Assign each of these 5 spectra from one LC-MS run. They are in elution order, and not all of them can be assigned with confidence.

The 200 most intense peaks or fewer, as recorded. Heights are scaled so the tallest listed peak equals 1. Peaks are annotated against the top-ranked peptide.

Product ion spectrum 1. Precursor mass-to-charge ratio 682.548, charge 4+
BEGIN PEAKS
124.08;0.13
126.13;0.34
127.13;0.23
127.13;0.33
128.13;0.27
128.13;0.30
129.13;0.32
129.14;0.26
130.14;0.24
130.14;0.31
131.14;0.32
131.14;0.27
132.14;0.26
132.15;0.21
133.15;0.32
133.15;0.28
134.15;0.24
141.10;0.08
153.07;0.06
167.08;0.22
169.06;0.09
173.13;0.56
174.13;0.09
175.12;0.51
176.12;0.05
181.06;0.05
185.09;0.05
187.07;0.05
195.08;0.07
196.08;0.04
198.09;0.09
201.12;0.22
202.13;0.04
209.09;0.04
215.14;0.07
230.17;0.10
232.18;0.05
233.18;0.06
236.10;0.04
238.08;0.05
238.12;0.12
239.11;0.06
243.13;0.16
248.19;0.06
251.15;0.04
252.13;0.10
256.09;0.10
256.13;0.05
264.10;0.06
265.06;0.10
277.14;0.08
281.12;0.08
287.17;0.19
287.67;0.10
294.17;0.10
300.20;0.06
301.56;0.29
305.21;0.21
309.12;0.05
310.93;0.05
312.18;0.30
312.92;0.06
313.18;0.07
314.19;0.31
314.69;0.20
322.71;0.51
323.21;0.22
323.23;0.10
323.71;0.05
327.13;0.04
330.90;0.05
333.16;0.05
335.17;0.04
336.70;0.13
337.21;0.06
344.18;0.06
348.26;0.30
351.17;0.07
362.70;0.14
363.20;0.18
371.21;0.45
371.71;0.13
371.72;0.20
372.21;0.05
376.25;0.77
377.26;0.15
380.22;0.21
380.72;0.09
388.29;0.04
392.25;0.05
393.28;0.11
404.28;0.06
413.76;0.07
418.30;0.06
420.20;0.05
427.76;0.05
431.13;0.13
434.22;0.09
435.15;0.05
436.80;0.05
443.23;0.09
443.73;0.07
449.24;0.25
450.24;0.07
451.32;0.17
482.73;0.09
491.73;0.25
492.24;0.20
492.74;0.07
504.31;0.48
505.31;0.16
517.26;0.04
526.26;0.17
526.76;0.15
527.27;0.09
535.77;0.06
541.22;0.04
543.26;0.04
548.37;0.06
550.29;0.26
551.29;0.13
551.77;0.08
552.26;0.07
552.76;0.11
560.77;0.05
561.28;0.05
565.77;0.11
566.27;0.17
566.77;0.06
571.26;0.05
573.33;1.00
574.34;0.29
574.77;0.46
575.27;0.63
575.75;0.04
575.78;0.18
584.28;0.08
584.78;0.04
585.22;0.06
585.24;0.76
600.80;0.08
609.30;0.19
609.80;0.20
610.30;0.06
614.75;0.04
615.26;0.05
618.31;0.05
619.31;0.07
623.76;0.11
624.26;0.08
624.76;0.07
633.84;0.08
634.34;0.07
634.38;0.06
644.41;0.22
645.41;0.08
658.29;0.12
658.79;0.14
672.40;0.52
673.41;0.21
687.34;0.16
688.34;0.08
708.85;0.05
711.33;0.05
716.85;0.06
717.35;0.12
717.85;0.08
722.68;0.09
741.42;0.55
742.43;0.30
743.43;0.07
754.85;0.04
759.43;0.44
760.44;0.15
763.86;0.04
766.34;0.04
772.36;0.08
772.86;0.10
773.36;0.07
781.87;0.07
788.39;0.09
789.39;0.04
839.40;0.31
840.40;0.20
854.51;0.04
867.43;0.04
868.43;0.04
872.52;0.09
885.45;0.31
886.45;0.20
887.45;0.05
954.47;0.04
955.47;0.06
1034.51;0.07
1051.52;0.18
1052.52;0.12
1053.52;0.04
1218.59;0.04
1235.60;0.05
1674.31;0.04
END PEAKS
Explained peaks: 175.12 -> y1; 312.18 -> y2; 449.24 -> y3; 550.29 -> y4; 687.34 -> y5; 344.18 -> y5++; 788.39 -> y6; 885.45 -> y7; 443.23 -> y7++; 376.25 -> b1; 504.31 -> b2; 294.17 -> y2-H2O; 335.17 -> y5-H2O++; 867.43 -> y7-H2O; 434.22 -> y7-H2O++; 954.47 -> y8-H3PO4; 1051.52 -> y9-H3PO4; 526.26 -> y9-H3PO4++; 658.29 -> y11-H3PO4++; 573.33 -> b3-H3PO4; 672.40 -> b4-H3PO4; 759.43 -> b5-H3PO4; 839.40 -> b5-H2O; 872.52 -> b6-H3PO4; 348.26 -> a1; 238.12 -> internal SAP-H2O; 256.13 -> internal SAP; 711.33 -> internal PTHTHH; 305.21 -> cleaved tag; 126.13 -> tag reporter; 127.13 -> tag reporter; 127.13 -> tag reporter; 128.13 -> tag reporter; 128.13 -> tag reporter; 129.13 -> tag reporter; 129.14 -> tag reporter; 130.14 -> tag reporter; 130.14 -> tag reporter; 131.14 -> tag reporter; 131.14 -> tag reporter; 132.14 -> tag reporter; 132.15 -> tag reporter; 133.15 -> tag reporter; 133.15 -> tag reporter; 134.15 -> tag reporter; 176.12 -> y1 isotope; 313.18 -> y2 isotope; 377.26 -> b1 isotope; 443.73 -> y7++ isotope; 450.24 -> y3 isotope; 505.31 -> b2 isotope; 526.76 -> y9-H3PO4++ isotope; 527.27 -> y9-H3PO4++ 2nd isotope; 551.29 -> y4 isotope; 574.34 -> b3-H3PO4 isotope; 658.79 -> y11-H3PO4++ isotope; 673.41 -> b4-H3PO4 isotope; 688.34 -> y5 isotope; 760.44 -> b5-H3PO4 isotope; 789.39 -> y6 isotope; 840.40 -> b5-H2O isotope; 868.43 -> y7-H2O isotope; 886.45 -> y7 isotope; 887.45 -> y7 2nd isotope; 1052.52 -> y9-H3PO4 isotope; 1053.52 -> y9-H3PO4 2nd isotope
Ranked matches:
- (tmtpro)-AQS(ph)VSLEGSAPS(ph)PS(ph)PTHTHHR | 85%
- (tmtpro)-AQS(ph)VSLEGS(ph)APSPS(ph)PTHTHHR | 10%
Mods: a TMTpro tag on the N-terminus, phosphorylation on S3, phosphorylation on S12 and phosphorylation on S14; Monoisotopic mass: 2726.1577 Da

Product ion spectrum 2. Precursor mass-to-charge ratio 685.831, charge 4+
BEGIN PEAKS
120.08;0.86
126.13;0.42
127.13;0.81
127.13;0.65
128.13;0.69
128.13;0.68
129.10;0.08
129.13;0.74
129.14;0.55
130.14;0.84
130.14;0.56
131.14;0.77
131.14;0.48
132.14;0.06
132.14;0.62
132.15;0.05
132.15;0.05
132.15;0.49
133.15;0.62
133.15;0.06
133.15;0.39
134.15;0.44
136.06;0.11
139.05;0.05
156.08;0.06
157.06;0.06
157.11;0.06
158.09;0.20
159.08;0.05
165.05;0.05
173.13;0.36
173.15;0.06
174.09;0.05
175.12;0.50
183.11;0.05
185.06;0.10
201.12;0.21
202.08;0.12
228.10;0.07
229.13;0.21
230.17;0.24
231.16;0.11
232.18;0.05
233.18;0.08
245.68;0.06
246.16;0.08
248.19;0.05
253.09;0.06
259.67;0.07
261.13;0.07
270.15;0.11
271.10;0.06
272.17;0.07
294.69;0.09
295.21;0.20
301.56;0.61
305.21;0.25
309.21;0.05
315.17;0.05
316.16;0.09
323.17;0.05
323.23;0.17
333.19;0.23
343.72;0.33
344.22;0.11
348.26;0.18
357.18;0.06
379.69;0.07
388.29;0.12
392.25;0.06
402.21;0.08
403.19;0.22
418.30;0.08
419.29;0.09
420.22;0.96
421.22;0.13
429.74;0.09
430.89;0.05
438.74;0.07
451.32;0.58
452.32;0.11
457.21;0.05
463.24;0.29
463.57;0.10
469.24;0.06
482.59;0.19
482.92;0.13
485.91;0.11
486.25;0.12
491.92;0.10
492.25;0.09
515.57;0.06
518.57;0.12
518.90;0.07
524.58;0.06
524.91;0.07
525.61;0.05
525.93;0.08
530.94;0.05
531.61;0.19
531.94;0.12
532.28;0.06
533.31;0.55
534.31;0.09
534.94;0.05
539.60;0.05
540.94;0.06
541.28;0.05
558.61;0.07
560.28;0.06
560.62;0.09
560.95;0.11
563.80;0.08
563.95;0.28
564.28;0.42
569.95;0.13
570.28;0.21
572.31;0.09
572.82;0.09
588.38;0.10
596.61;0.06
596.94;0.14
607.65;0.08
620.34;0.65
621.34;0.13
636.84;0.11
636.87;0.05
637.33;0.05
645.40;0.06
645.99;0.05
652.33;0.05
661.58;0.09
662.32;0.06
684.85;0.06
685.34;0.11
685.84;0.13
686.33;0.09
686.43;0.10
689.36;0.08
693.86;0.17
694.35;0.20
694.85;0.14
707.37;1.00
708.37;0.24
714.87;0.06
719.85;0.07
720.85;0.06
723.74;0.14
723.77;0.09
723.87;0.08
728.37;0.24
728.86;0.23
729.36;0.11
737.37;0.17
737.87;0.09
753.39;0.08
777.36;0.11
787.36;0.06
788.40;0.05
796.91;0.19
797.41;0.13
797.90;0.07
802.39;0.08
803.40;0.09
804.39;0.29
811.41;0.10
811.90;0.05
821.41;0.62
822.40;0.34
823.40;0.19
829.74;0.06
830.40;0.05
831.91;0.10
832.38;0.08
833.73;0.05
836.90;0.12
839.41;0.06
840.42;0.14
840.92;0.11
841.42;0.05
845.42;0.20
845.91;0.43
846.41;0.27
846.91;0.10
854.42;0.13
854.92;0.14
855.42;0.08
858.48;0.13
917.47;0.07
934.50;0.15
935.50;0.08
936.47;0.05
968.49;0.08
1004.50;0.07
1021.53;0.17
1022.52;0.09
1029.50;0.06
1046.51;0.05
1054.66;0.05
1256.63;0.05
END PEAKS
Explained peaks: 175.12 -> y1; 246.16 -> y2; 333.19 -> y3; 420.22 -> y4; 533.31 -> y5; 620.34 -> y6; 707.37 -> y7; 821.41 -> y8; 934.50 -> y9; 1021.53 -> y10; 231.16 -> b1++; 259.67 -> b2++; 309.21 -> b3++; 524.58 -> b11+++; 157.11 -> y1-H2O; 158.09 -> y1-NH3; 229.13 -> y2-NH3; 316.16 -> y3-NH3; 402.21 -> y4-H2O; 403.19 -> y4-NH3; 689.36 -> y7-H2O; 803.40 -> y8-H2O; 804.39 -> y8-NH3; 917.47 -> y9-NH3; 1004.50 -> y10-NH3; 343.72 -> b4-H3PO4++; 858.48 -> b6-H3PO4; 429.74 -> b6-H3PO4++; 572.31 -> b8-H3PO4++; 636.84 -> b9-H3PO4++; 693.86 -> b10-H3PO4++; 737.37 -> b11-H3PO4++; 777.36 -> b11-H2O++; 854.42 -> b13-H3PO4++; 159.08 -> internal SA; 173.13 -> internal SL-CO; 174.09 -> internal NS-CO; 183.11 -> internal SL-H2O; 201.12 -> internal SL; 202.08 -> internal NS; 315.17 -> internal SLN; 120.08 -> imm F; 305.21 -> cleaved tag; 126.13 -> tag reporter; 127.13 -> tag reporter; 127.13 -> tag reporter; 128.13 -> tag reporter; 128.13 -> tag reporter; 129.13 -> tag reporter; 129.14 -> tag reporter; 130.14 -> tag reporter; 130.14 -> tag reporter; 131.14 -> tag reporter; 131.14 -> tag reporter; 132.14 -> tag reporter; 132.14 -> tag reporter; 132.15 -> tag reporter; 132.15 -> tag reporter; 132.15 -> tag reporter; 133.15 -> tag reporter; 133.15 -> tag reporter; 133.15 -> tag reporter; 134.15 -> tag reporter; 344.22 -> b4-H3PO4++ isotope; 421.22 -> y4 isotope; 524.91 -> b11+++ isotope; 534.31 -> y5 isotope; 572.82 -> b8-H3PO4++ isotope; 621.34 -> y6 isotope; 637.33 -> b9-H3PO4++ isotope; 708.37 -> y7 isotope; 737.87 -> b11-H3PO4++ isotope; 854.92 -> b13-H3PO4++ isotope; 855.42 -> b13-H3PO4++ 2nd isotope; 935.50 -> y9 isotope; 1022.52 -> y10 isotope
Ranked matches:
- (tmtpro)-RGVS(ph)GDREENSFSLNSSISSAR with an M+1 precursor | 99%
Mods: a TMTpro tag on the N-terminus and phosphorylation on S4; Monoisotopic mass: 2738.2946 Da

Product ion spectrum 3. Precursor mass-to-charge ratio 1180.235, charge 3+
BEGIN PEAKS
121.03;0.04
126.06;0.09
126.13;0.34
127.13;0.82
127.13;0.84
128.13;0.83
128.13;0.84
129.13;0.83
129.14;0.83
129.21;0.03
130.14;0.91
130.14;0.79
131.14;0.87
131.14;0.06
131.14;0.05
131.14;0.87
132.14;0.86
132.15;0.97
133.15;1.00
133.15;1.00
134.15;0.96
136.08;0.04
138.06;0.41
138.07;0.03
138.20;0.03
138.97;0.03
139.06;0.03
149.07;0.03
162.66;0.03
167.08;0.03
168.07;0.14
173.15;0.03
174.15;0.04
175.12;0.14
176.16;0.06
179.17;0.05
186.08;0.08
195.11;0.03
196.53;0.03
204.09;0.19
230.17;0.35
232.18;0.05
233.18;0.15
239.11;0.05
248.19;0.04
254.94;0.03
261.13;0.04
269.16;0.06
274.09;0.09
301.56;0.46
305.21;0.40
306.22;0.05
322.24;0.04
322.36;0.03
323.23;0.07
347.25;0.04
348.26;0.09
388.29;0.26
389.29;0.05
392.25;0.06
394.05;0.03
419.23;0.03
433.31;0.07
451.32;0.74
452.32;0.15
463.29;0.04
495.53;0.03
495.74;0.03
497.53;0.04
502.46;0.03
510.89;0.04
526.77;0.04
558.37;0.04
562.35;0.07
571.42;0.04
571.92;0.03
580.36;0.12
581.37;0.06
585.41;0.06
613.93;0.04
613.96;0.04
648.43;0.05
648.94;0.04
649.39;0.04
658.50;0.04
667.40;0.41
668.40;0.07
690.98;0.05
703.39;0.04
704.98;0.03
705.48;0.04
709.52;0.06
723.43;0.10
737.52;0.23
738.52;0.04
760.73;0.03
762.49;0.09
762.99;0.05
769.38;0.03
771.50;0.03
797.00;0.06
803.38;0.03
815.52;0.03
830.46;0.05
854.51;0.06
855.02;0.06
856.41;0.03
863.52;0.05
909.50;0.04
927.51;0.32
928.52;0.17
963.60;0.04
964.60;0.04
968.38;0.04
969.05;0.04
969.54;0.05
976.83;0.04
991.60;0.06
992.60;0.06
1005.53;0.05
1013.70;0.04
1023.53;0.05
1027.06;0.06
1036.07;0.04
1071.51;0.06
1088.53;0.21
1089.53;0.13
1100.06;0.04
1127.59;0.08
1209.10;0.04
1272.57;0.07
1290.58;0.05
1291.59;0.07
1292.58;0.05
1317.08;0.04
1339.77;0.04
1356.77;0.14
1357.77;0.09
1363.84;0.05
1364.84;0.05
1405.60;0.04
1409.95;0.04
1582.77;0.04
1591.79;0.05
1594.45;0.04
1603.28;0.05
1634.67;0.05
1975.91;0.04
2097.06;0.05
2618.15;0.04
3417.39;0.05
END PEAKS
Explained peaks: 451.32 -> y1; 580.36 -> y2; 667.40 -> y3; 830.46 -> y4; 927.51 -> y5; 1088.53 -> y6; 1290.58 -> y8; 1405.60 -> y9; 1634.67 -> y11; 737.52 -> b1; 585.41 -> b2++; 613.93 -> b3++; 433.31 -> y1-H2O; 562.35 -> y2-H2O; 649.39 -> y3-H2O; 909.50 -> y5-H2O; 1272.57 -> y8-H2O; 648.43 -> b4-H3PO4++; 704.98 -> b5-H3PO4++; 762.49 -> b6-H3PO4++; 709.52 -> a1; 136.08 -> imm Y; 305.21 -> cleaved tag; 126.13 -> tag reporter; 127.13 -> tag reporter; 127.13 -> tag reporter; 128.13 -> tag reporter; 128.13 -> tag reporter; 129.13 -> tag reporter; 129.14 -> tag reporter; 130.14 -> tag reporter; 130.14 -> tag reporter; 131.14 -> tag reporter; 131.14 -> tag reporter; 131.14 -> tag reporter; 131.14 -> tag reporter; 132.14 -> tag reporter; 132.15 -> tag reporter; 133.15 -> tag reporter; 133.15 -> tag reporter; 134.15 -> tag reporter; 306.22 -> cleaved tag isotope; 452.32 -> y1 isotope; 581.37 -> y2 isotope; 648.94 -> b4-H3PO4++ isotope; 668.40 -> y3 isotope; 705.48 -> b5-H3PO4++ isotope; 738.52 -> b1 isotope; 762.99 -> b6-H3PO4++ isotope; 928.52 -> y5 isotope; 1089.53 -> y6 isotope; 1291.59 -> y8 isotope; 1292.58 -> y8 2nd isotope
Ranked matches:
- [+304.2071]-K[+304.2071]K[+304.2071]GS[+79.9663]LDS[+79.9663]DNDDSDC[+58.0055]PYSEK[+304.2071] with an M+1 precursor | 75%
- [+304.2071]-K[+304.2071]K[+304.2071]GS[+79.9663]LDSDNDDS[+79.9663]DC[+58.0055]PYSEK[+304.2071] with an M+1 precursor | 10%

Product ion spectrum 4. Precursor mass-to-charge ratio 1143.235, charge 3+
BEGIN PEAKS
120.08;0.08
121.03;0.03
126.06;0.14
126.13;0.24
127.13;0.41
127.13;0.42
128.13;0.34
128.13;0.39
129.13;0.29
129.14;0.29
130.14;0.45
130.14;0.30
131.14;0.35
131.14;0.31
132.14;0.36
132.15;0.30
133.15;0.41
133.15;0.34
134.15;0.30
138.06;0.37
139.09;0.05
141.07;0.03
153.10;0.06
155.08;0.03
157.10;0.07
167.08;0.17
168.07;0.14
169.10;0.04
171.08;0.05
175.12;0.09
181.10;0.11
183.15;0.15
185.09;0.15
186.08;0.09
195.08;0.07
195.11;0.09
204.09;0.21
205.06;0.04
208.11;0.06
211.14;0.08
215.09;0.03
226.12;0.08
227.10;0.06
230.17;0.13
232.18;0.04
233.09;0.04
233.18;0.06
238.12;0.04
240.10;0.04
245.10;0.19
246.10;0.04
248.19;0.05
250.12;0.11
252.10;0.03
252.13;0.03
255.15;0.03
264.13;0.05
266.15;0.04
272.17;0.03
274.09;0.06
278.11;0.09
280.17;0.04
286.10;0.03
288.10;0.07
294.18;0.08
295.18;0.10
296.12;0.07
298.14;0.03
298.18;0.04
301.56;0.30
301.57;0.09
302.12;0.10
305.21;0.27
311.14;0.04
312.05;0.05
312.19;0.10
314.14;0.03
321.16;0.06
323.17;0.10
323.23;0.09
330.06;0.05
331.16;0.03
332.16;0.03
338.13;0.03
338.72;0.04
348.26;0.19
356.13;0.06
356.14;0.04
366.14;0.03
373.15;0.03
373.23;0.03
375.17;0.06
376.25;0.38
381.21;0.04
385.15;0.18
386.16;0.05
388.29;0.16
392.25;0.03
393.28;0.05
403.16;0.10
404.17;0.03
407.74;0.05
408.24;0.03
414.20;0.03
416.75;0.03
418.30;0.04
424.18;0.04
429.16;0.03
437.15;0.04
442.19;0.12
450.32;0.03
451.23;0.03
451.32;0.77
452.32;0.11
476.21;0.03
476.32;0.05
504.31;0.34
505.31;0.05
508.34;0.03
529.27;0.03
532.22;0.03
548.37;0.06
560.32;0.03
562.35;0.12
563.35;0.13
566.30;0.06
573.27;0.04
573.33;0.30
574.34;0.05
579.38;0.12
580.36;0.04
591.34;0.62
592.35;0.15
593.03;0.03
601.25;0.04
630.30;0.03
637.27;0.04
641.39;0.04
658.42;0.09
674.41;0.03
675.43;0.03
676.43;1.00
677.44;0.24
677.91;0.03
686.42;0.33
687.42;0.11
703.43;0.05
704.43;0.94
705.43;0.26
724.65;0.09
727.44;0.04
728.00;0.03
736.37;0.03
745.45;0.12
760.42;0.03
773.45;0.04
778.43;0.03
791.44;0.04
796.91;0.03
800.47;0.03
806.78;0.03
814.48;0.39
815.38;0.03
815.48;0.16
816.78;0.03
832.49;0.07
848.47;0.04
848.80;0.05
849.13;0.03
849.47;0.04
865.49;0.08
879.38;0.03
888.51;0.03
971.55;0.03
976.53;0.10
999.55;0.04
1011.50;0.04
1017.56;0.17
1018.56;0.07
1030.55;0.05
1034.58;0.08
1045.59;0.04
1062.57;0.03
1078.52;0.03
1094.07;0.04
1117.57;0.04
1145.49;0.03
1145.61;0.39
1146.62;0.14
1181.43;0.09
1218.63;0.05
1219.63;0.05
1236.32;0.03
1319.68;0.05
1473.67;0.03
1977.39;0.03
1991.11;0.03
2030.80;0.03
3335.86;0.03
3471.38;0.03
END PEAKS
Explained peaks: 451.32 -> y1; 579.38 -> y2; 676.43 -> y3; 338.72 -> y3++; 376.25 -> b1; 504.31 -> b2; 591.34 -> b3; 704.43 -> b4; 888.51 -> b6; 1017.56 -> b7; 1145.61 -> b8; 562.35 -> y2-NH3; 658.42 -> y3-H2O; 745.45 -> y4-H3PO4; 373.23 -> y4-H3PO4++; 832.49 -> y5-H3PO4; 416.75 -> y5-H3PO4++; 573.33 -> b3-H2O; 686.42 -> b4-H2O; 999.55 -> b7-H2O; 348.26 -> a1; 476.32 -> a2; 563.35 -> a3; 157.10 -> internal PS-CO; 167.08 -> internal PS-H2O; 183.15 -> internal LP-CO; 185.09 -> internal PS; 205.06 -> internal M(ox)G; 211.14 -> internal LP; 226.12 -> internal QP; 245.10 -> internal PM(ox); 280.17 -> internal SLP-H2O; 294.18 -> internal PLT-H2O; 296.12 -> internal PSE-H2O; 298.18 -> internal SLP; 302.12 -> internal PM(ox)G; 312.19 -> internal PLT; 314.14 -> internal PSE; 332.16 -> internal FSP; 373.15 -> internal QPM(ox); 403.16 -> internal PM(ox)GT; 442.19 -> internal PSEQ; 637.27 -> internal PM(ox)GTFS; 120.08 -> imm F; 305.21 -> cleaved tag; 126.13 -> tag reporter; 127.13 -> tag reporter; 127.13 -> tag reporter; 128.13 -> tag reporter; 128.13 -> tag reporter; 129.13 -> tag reporter; 129.14 -> tag reporter; 130.14 -> tag reporter; 130.14 -> tag reporter; 131.14 -> tag reporter; 131.14 -> tag reporter; 132.14 -> tag reporter; 132.15 -> tag reporter; 133.15 -> tag reporter; 133.15 -> tag reporter; 134.15 -> tag reporter; 246.10 -> internal PM(ox) isotope; 404.17 -> internal PM(ox)GT isotope; 452.32 -> y1 isotope; 505.31 -> b2 isotope; 574.34 -> b3-H2O isotope; 592.35 -> b3 isotope; 677.44 -> y3 isotope; 687.42 -> b4-H2O isotope; 705.43 -> b4 isotope; 1018.56 -> b7 isotope; 1146.62 -> b8 isotope
Ranked matches:
- (tmtpro)-AQSLPSEQPM(ox)GTFSPLTTSDTSS(ph)PQK(tmtpro) with an M+1 precursor | 80%

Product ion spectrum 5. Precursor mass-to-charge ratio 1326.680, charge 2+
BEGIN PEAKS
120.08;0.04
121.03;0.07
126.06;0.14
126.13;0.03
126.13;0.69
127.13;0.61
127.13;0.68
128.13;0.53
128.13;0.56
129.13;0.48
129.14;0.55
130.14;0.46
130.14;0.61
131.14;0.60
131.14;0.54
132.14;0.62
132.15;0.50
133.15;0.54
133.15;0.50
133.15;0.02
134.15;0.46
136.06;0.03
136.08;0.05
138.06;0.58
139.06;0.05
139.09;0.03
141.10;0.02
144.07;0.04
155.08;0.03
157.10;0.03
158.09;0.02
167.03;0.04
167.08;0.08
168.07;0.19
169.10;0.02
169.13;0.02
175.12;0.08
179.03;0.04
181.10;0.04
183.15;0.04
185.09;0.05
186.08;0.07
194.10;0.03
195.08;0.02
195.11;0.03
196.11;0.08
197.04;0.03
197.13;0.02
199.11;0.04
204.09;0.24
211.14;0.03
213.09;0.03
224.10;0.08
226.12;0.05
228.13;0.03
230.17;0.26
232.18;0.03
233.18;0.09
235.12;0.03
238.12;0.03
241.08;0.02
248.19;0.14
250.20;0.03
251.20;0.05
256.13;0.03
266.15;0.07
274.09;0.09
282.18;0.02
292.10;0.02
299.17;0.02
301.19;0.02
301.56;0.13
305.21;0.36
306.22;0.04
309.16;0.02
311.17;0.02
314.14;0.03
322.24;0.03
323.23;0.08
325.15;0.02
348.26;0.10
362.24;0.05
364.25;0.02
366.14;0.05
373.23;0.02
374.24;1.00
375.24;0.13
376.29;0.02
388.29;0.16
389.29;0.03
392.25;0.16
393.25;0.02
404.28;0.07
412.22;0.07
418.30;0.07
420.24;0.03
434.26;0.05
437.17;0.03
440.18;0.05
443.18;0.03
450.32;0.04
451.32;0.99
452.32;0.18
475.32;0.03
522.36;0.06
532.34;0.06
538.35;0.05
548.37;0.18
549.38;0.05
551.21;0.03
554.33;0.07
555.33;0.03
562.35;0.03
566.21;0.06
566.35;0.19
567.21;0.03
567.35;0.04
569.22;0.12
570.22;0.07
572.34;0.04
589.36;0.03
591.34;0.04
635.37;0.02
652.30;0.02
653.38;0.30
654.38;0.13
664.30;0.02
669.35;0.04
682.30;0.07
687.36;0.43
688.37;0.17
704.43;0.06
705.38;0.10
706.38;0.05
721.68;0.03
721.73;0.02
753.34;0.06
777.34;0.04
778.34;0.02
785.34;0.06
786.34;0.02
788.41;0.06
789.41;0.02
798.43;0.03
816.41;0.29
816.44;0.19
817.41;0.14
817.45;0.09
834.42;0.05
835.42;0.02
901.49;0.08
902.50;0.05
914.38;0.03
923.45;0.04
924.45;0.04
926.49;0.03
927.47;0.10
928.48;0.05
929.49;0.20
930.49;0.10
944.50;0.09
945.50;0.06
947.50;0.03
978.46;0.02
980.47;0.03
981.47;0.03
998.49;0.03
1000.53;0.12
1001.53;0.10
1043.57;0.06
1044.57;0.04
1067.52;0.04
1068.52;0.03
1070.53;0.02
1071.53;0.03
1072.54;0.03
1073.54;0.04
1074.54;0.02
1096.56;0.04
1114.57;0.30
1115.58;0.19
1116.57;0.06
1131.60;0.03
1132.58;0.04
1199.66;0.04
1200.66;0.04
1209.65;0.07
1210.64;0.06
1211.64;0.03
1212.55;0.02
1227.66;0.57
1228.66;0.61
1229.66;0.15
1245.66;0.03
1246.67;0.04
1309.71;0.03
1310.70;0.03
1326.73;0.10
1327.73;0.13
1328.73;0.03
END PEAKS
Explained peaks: 451.32 -> y1; 566.35 -> y2; 653.38 -> y3; 816.44 -> y4; 944.50 -> y5; 1043.57 -> y6; 1227.66 -> y8; 785.34 -> b4; 914.38 -> b5; 1212.55 -> b8; 635.37 -> y3-H2O; 798.43 -> y4-H2O; 926.49 -> y5-H2O; 927.47 -> y5-NH3; 1209.65 -> y8-H2O; 572.34 -> b3-H3PO4; 652.30 -> b3-H2O; 687.36 -> b4-H3PO4; 816.41 -> b5-H3PO4; 929.49 -> b6-H3PO4; 1000.53 -> b7-H3PO4; 1114.57 -> b8-H3PO4; 299.17 -> internal IAN; 314.14 -> internal PTD; 412.22 -> internal PSVQ; 443.18 -> internal PTDE; 136.08 -> imm Y; 305.21 -> cleaved tag; 126.13 -> tag reporter; 126.13 -> tag reporter; 127.13 -> tag reporter; 127.13 -> tag reporter; 128.13 -> tag reporter; 128.13 -> tag reporter; 129.13 -> tag reporter; 129.14 -> tag reporter; 130.14 -> tag reporter; 130.14 -> tag reporter; 131.14 -> tag reporter; 131.14 -> tag reporter; 132.14 -> tag reporter; 132.15 -> tag reporter; 133.15 -> tag reporter; 133.15 -> tag reporter; 133.15 -> tag reporter; 134.15 -> tag reporter; 306.22 -> cleaved tag isotope; 452.32 -> y1 isotope; 567.35 -> y2 isotope; 654.38 -> y3 isotope; 688.37 -> b4-H3PO4 isotope; 786.34 -> b4 isotope; 817.41 -> b5-H3PO4 isotope; 817.45 -> y4 isotope; 928.48 -> y5-NH3 isotope; 930.49 -> b6-H3PO4 isotope; 945.50 -> y5 isotope; 1001.53 -> b7-H3PO4 isotope; 1044.57 -> y6 isotope; 1115.58 -> b8-H3PO4 isotope; 1116.57 -> b8-H3PO4 2nd isotope; 1210.64 -> y8-H2O isotope; 1211.64 -> y8-H2O 2nd isotope; 1228.66 -> y8 isotope; 1229.66 -> y8 2nd isotope
Ranked matches:
- (tmtpro)-S(ph)PTDEIANLVPSVQYSDK(tmtpro) with an M+1 precursor | 80%
- (tmtpro)-SPT(ph)DEIANLVPSVQYSDK(tmtpro) with an M+1 precursor | 15%

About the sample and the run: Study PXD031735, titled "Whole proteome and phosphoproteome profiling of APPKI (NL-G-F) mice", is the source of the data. The sample is from Mus musculus. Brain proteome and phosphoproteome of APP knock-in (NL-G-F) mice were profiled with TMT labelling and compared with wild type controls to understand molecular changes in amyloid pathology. Sample details: material: brain. Proteolytic enzyme: trypsin. MS/MS on Q Exactive HF, fragmentation by HCD.